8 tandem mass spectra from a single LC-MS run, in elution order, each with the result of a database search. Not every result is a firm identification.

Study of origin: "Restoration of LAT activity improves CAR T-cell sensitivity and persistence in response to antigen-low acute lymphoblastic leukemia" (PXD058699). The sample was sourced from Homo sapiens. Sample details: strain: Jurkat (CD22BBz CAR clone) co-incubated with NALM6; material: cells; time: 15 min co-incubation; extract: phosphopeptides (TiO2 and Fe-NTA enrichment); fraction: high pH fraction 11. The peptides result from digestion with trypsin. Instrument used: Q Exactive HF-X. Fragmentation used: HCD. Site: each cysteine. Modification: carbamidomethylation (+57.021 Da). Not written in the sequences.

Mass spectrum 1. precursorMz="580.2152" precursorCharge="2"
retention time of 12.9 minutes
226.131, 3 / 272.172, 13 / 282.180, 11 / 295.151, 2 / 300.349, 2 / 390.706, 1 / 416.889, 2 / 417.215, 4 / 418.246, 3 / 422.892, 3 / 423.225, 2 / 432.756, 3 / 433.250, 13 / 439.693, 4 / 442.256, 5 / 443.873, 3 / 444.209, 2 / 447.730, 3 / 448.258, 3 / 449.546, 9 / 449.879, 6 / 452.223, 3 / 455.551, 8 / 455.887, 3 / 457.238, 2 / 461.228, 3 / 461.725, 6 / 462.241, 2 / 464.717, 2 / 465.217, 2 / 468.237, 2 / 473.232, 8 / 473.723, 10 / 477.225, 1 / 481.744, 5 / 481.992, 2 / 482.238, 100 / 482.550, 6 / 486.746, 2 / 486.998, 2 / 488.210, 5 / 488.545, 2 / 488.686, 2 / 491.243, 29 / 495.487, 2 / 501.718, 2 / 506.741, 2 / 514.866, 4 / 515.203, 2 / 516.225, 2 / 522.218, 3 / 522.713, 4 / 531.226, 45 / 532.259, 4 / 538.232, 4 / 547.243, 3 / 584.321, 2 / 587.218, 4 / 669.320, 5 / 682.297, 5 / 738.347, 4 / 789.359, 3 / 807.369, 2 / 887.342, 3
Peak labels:
mz,ion
226.13,b(2)-H3PO4
295.15,y(2)-NH3
447.73,y(7)-H3PO4++
488.21,y(7)-NH3++
531.23,parent-H3PO4++
532.26,y(4)
587.22,b(5)-H3PO4
669.32,y(5)
738.35,y(6)-H3PO4
887.34,b(7)-H3PO4
Top candidate: S[Phospho]RS[Phospho]HGYHR - 0.99

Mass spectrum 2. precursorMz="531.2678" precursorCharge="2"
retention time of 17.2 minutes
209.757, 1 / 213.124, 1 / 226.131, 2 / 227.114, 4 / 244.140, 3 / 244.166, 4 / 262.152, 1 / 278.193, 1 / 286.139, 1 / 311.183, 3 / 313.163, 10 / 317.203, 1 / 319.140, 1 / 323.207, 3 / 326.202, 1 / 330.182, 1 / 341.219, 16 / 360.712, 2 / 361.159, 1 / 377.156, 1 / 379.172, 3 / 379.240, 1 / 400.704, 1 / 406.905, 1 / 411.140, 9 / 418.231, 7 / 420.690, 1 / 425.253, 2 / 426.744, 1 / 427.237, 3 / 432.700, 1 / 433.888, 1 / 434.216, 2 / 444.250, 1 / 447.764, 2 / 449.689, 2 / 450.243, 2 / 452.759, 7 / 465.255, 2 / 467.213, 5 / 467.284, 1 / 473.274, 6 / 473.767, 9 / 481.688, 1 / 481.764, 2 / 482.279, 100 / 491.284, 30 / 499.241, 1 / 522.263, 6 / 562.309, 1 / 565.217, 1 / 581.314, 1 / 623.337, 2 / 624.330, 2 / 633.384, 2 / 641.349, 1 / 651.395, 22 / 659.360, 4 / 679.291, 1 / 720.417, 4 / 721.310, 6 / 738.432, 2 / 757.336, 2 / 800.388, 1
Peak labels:
mz,ion
226.13,b(2)-H2O
227.11,b(2)-NH3
244.14,b(2)
244.17,y(2)
311.18,internal-PGR
313.16,b(3)-H3PO4
323.21,y(3)-H2O
326.20,y(6)++
341.22,y(3)
360.71,y(7)-H3PO4++
361.16,b(6)++
411.14,b(3)
482.28,parent-H3PO4++
522.26,parent-H2O++
565.22,b(5)
623.34,b(6)-H3PO4
651.40,y(6)
720.42,y(7)-H3PO4
721.31,b(6)
800.39,y(7)-H2O
Top candidate: SRS[Phospho]PGRPPK - 0.99

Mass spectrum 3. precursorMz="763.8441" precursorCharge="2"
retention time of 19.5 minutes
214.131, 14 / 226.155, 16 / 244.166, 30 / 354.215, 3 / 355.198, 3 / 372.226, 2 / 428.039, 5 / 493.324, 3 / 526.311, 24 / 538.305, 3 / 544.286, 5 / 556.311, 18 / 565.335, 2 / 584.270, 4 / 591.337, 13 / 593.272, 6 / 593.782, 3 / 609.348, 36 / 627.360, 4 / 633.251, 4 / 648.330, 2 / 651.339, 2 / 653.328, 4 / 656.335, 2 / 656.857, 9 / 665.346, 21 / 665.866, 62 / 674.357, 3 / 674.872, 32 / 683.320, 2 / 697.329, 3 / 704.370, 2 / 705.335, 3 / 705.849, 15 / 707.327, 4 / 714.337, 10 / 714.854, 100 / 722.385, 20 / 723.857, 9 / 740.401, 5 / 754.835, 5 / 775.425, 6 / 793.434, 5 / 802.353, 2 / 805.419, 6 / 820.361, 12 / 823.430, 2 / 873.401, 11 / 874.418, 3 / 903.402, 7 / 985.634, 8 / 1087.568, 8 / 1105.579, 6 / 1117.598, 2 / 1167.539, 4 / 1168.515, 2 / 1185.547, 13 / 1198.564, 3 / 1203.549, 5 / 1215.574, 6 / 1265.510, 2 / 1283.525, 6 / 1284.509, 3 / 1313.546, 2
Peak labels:
mz,ion
214.13,b(2)
226.16,y(2)-H2O
244.17,y(2)
354.22,y(3)-H2O
355.20,y(3)-NH3
372.23,y(3)
526.31,b(5)
538.31,y(5)-H2O
556.31,y(5)
593.27,b(11)-H3PO4++
609.35,b(6)-H3PO4
707.33,b(6)
714.85,parent-H3PO4++
722.39,y(7)-H3PO4
754.84,parent-H2O++
802.35,y(7)-H2O
820.36,y(7)
873.40,b(8)-H3PO4
903.40,y(8)-H3PO4
1185.55,b(11)-H3PO4
1215.57,y(11)-H3PO4
1265.51,b(11)-H2O
1283.53,b(11)
1313.55,y(11)
Top candidate: GRPSKT[Phospho]PS[Phospho]PSQPK - 0.95

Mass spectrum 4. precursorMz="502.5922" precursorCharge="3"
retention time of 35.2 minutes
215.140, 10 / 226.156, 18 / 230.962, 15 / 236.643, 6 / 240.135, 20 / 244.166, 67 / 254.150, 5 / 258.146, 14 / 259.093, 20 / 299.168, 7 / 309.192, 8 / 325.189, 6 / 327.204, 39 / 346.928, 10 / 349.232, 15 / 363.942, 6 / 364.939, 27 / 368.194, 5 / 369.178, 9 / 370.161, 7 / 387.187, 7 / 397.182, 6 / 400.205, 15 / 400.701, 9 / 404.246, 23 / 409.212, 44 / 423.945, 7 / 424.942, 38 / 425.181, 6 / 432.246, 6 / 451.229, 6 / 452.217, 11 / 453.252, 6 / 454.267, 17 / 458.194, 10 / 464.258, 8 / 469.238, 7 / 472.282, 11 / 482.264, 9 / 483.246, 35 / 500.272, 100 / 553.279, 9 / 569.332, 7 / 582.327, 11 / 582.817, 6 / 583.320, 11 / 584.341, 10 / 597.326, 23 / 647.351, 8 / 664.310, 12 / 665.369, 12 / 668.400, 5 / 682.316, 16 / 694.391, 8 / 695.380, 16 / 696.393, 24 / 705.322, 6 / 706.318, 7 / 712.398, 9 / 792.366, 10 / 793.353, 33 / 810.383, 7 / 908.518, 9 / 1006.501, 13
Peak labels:
mz,ion
226.16,y(2)-H2O
240.14,b(2)-H2O
244.17,y(2)
258.15,b(2)
259.09,internal-EE
299.17,b(5)++
325.19,internal-PVQ
327.20,y(3)-H3PO4
369.18,b(3)-H2O
370.16,b(3)-NH3
387.19,b(3)
397.18,y(6)-NH3++
425.18,y(3)
472.28,a(4)
482.26,b(4)-H2O
483.25,b(4)-NH3
500.27,b(4)
553.28,y(4)
569.33,a(5)
582.33,internal-PVQEK
582.82,b(10)-H3PO4++
584.34,y(5)-H3PO4
597.33,b(5)
664.31,y(5)-H2O
668.40,a(6)
682.32,y(5)
696.39,b(6)
712.40,y(6)-H3PO4
792.37,y(6)-H2O
793.35,y(6)-NH3
810.38,y(6)
908.52,y(8)-H3PO4
1006.50,y(8)
Top candidate: KEEIPVQEKT[Phospho]PK - 0.99

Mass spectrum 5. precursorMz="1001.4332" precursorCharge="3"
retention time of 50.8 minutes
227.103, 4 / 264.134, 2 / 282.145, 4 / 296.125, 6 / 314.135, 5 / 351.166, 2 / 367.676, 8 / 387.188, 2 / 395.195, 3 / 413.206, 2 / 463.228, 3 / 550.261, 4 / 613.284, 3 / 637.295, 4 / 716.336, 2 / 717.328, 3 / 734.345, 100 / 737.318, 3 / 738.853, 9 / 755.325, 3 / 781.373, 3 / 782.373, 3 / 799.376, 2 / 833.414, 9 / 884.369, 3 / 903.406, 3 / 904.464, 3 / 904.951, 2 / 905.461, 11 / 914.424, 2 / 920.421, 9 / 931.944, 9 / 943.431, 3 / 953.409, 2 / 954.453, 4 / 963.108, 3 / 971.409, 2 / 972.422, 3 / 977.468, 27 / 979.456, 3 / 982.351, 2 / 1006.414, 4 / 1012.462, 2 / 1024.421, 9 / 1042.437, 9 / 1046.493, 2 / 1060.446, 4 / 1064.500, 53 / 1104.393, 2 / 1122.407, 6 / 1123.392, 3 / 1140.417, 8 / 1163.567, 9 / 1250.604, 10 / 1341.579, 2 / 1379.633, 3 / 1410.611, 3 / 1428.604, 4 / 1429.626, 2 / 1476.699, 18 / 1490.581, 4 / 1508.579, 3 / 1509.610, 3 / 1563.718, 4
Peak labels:
mz,ion
227.10,internal-PE
296.13,internal-PSE-H2O
314.14,internal-PSE
367.68,y(8)++
387.19,internal-PTTS
413.21,internal-PESV
463.23,y(5)
550.26,y(6)
613.28,internal-PTTSPE
637.30,y(7)
716.34,y(8)-H2O
734.35,y(8)
738.85,y(16)++
755.33,b(7)-H3PO4
782.37,y(17)++
833.41,y(9)
884.37,b(8)-H3PO4
931.94,y(20)++
977.47,y(11)
982.35,b(8)
1042.44,b(10)-H3PO4
1046.49,y(12)-H2O
1064.50,y(12)
1122.41,b(10)-H2O
1123.39,b(10)-NH3
1140.42,b(10)
1163.57,y(13)
1250.60,y(14)
1341.58,b(13)-H3PO4
1379.63,y(15)
1476.70,y(16)
1508.58,b(14)-H2O
1563.72,y(17)
Top candidate: EDKS[Phospho]PSEESAPTTSPESVSGSVPSSGSSGR - 0.85 or EDKSPS[Phospho]EESAPTTSPESVSGSVPSSGSSGR - 0.10
Positional isomers that this scan does not fully resolve.

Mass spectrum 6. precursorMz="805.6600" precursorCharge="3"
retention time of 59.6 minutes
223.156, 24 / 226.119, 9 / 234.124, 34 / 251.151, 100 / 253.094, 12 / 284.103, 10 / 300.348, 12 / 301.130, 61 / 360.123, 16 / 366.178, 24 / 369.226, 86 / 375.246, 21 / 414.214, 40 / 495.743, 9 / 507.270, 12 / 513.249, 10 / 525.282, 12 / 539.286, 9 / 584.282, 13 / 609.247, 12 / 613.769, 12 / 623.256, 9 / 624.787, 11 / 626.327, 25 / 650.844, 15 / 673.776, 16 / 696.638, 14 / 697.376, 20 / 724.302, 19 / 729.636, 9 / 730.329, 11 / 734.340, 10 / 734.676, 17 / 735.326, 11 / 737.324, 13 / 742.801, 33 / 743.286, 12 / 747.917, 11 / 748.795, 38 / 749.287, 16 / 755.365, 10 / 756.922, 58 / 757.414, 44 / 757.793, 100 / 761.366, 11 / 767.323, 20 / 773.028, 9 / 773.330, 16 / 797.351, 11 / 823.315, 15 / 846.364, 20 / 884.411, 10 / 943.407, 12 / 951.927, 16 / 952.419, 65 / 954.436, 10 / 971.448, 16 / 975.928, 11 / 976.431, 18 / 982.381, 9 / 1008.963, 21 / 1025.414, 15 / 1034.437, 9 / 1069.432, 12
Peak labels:
mz,ion
223.16,a(2)
251.15,b(2)
366.18,b(3)
369.23,y(3)
495.74,b(9)-H3PO4++
513.25,b(4)
525.28,y(5)-H3PO4
609.25,b(10)++
623.26,y(5)
624.79,b(11)-H3PO4++
626.33,b(5)
673.78,b(11)++
697.38,b(6)
724.30,y(6)
755.37,y(7)-H3PO4
797.35,b(14)-H3PO4++
884.41,y(8)-H3PO4
971.45,y(9)-H3PO4
982.38,y(8)
1025.41,y(17)++
1069.43,y(9)
Top candidate: LHDFLAHSS[Phospho]EESEETSS[Phospho]PPR - 0.45 or LHDFLAHS[Phospho]SEESEETSS[Phospho]PPR - 0.40 or LHDFLAHSS[Phospho]EESEETS[Phospho]SPPR - 0.05 or LHDFLAHS[Phospho]SEESEETS[Phospho]SPPR - 0.05
Positional isomers that this scan does not fully resolve.

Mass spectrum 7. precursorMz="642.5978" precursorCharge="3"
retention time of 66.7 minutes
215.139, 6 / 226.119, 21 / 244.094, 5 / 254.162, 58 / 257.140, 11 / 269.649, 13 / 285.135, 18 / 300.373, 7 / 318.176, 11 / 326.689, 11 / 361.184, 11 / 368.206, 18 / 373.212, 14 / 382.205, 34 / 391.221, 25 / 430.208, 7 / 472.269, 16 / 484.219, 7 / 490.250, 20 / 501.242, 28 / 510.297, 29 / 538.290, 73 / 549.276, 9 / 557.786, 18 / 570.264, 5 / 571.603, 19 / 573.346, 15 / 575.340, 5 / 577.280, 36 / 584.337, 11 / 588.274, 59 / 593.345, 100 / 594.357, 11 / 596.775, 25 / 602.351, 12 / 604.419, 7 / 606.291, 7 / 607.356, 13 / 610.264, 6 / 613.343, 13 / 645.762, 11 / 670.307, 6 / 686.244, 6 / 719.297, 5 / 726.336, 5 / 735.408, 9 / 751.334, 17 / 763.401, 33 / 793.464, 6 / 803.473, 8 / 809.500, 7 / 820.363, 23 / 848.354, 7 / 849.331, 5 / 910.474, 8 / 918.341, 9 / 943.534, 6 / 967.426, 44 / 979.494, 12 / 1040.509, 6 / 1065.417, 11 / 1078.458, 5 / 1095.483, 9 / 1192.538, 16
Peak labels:
mz,ion
226.12,internal-PQ
254.16,b(2)
257.14,internal-HF-CO
269.65,b(4)++
285.14,internal-HF
318.18,b(5)++
361.18,y(3)
373.21,b(3)-H2O
382.21,b(6)++
391.22,b(3)
430.21,y(4)-H3PO4
490.25,b(8)-H3PO4++
501.24,y(5)-H3PO4
510.30,a(4)
538.29,b(4)
588.27,y(6)-H3PO4
645.76,y(11)-H3PO4++
719.30,y(12)-H3PO4++
735.41,a(6)
751.33,y(7)-H3PO4
763.40,b(6)
910.47,b(7)
918.34,y(8)-H3PO4
979.49,b(8)-H3PO4
1065.42,y(9)-H3PO4
Top candidate: RPHFPQFS[Phospho]YSAS[Phospho]GRE - 0.95

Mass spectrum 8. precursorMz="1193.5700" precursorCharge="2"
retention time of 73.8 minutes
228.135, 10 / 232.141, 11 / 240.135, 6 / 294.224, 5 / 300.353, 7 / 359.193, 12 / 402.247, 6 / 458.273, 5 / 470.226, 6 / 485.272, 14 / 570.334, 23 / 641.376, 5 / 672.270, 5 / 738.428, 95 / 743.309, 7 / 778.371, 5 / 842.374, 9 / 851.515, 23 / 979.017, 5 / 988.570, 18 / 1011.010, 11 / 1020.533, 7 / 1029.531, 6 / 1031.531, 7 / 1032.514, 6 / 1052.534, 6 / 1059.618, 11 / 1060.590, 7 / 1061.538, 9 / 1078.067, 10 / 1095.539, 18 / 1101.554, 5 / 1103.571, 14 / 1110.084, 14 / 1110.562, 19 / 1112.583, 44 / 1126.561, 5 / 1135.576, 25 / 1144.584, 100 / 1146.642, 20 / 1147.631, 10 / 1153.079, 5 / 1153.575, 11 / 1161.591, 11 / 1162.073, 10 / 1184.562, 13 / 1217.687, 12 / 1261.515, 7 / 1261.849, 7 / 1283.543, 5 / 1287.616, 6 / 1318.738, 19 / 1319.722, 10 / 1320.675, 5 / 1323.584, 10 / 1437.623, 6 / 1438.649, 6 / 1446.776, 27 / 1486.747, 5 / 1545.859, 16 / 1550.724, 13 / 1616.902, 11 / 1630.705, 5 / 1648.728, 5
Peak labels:
mz,ion
228.14,internal-VQ
232.14,y(2)
240.14,internal-APA
402.25,y(4)
570.33,y(6)
641.38,y(7)
672.27,b(6)-H3PO4
738.43,y(8)
743.31,b(7)-H3PO4
842.37,b(8)-H3PO4
851.52,y(9)
979.02,y(20)-CH4SO++
988.57,y(10)
1011.01,y(20)++
1052.53,y(21)-H2O++
1059.62,y(11)
1061.54,y(21)++
1078.07,y(22)-CH4SO++
1101.55,y(22)-NH3++
1110.08,y(22)++
1144.58,parent-H3PO4++
1146.64,y(12)
1184.56,parent-H2O++
1217.69,y(13)
1318.74,y(14)
1437.62,b(14)-H3PO4
1446.78,y(15)
1545.86,y(16)
1550.72,b(15)-H3PO4
1616.90,y(17)
1630.71,b(15)-H2O
1648.73,b(15)
Top candidate: S[Phospho]PTM[Oxidation]EQAVQTASAHLPAPAAVGR - 0.95